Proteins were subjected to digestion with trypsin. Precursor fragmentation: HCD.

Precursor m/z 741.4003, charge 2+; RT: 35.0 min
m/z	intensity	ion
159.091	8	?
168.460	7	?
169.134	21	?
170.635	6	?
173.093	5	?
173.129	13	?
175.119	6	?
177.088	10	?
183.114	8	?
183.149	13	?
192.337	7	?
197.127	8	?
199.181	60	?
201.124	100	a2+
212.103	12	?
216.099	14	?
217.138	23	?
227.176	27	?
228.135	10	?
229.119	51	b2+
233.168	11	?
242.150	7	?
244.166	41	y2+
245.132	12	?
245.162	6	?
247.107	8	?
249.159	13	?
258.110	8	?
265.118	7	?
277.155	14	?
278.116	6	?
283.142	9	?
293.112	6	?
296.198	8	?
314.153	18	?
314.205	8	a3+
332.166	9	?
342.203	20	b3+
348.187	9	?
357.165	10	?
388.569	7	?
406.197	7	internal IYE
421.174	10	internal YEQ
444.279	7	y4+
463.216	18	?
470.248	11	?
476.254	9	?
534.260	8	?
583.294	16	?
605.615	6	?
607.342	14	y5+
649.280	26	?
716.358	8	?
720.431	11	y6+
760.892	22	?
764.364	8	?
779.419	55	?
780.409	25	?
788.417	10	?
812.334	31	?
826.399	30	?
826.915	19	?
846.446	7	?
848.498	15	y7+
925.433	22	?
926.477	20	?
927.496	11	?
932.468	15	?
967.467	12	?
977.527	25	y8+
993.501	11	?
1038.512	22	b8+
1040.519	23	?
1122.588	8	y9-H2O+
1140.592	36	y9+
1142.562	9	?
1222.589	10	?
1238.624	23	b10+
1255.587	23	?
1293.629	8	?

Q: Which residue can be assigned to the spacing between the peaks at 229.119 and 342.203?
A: They sit 113.084 apart, and that matches leucine or isoleucine (L/I) (residue mass 113.084).

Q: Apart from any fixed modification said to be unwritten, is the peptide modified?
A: No, there is none to report.

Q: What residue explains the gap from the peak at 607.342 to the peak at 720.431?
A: It works out to 113.089, which fits leucine or isoleucine (L/I) (residue mass 113.084).

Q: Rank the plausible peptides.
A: DIIYEQIYSLPK, probability 99%